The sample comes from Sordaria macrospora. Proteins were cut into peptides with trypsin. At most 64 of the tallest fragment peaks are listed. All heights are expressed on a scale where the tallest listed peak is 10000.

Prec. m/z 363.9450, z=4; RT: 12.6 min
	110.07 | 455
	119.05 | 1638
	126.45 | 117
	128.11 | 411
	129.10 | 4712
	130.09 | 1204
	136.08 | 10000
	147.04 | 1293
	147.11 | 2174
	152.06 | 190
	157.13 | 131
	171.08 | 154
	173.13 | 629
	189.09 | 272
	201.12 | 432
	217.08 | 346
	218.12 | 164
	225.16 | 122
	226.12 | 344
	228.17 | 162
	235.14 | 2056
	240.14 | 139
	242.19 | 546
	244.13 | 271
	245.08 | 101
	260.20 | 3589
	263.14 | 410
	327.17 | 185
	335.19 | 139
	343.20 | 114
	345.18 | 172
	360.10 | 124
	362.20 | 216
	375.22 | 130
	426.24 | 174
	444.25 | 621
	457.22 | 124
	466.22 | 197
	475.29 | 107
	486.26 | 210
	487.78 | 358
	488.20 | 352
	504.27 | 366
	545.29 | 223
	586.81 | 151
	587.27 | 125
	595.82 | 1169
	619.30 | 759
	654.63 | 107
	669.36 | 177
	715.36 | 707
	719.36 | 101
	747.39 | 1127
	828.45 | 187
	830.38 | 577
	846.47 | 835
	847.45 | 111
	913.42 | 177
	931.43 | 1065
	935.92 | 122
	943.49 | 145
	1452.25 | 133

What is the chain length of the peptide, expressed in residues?
12 residues long.

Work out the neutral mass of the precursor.
The value is 1451.751 Da, the product of (m/z − 1.00728) and 4.

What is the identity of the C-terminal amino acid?
Lysine (K).

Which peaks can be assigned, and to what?
y1-H2O: 129.10
y1-NH3: 130.09
imm Y: 136.08
y1: 147.11
int(VT-CO): 173.13
int(TD-CO): 189.09
int(VT): 201.12
int(TD): 217.08
int(KV): 228.17
a2: 235.14
y2-H2O: 242.19
int(DK): 244.13
int(DE): 245.08
y2: 260.20
b2: 263.14
int(DKV): 343.20
b6-NH3^2: 345.18
int(DED): 360.10
y3: 375.22
int(VTDK): 444.25
y4-H2O: 486.26
y8^2: 487.78
int(KDED): 488.20
y4: 504.27
y9^2: 545.29
y10-H2O^2: 586.81
y10^2: 595.82
y5: 619.30
y6: 747.39
y7-H2O: 828.45
y7: 846.47

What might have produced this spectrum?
{"YVTDKVKDEDLK": "confident"}